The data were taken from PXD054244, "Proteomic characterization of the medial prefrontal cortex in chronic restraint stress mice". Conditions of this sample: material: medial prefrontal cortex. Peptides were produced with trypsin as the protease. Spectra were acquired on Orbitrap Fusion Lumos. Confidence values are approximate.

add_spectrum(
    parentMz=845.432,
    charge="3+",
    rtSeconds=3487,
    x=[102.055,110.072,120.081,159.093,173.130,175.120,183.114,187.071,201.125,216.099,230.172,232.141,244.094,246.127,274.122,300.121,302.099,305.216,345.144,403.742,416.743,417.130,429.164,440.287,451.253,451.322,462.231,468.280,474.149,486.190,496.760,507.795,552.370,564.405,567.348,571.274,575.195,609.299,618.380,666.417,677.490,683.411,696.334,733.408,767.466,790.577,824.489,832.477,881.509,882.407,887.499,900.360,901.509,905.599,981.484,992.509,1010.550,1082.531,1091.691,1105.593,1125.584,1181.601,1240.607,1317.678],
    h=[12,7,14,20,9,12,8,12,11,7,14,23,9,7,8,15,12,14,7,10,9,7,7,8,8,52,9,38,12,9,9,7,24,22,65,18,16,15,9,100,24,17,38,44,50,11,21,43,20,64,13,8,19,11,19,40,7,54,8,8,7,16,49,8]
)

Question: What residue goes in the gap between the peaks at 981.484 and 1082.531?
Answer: It works out to 101.047, which fits threonine (T) (residue mass 101.048).

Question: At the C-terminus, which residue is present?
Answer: Residue: arginine (R).

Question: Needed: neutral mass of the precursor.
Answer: 2533.274 Da, which is the difference m/z − 1.00728 multiplied by 3.

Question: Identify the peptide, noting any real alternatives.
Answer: (tmtpro)-YVVTGGEDDLVTVWSFTEGR
Probability: 99%

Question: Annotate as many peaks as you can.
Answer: y1 at 175.120, y2 at 232.141, y4 at 462.231, y5 at 609.299, y6 at 696.334, y7 at 882.407, y8 at 981.484, y9 at 1082.531, y10 at 1181.601, b1 at 468.280, b2 at 567.348, b3 at 666.417, b4 at 767.466, b5 at 824.489, b6 at 881.509, b7 at 1010.550, b8 at 1125.584, b9 at 1240.607, a1 at 440.287, internal-VT-28 at 173.130, internal-VT-18 at 183.114, internal-GE at 187.071, internal-VT at 201.125, internal-TGG at 216.099, internal-GGE at 244.094, internal-WS at 274.122, internal-GED at 302.099, internal-TGGE at 345.144, internal-GEDD at 417.130, imm E at 102.055, imm F at 120.081, imm W at 159.093, cleaved tag at 305.216
Further peaks fit a co-eluting peptide: (tmtpro)-ALEDVC(cam)IETIEAGFMTK(tmtpro) (3+), giving y1 at 451.322, y2 at 552.370, b3 at 618.380, y3 at 683.411, b4 at 733.408, b5 at 832.477, y5 at 887.499, b6 at 992.509, b7 at 1105.593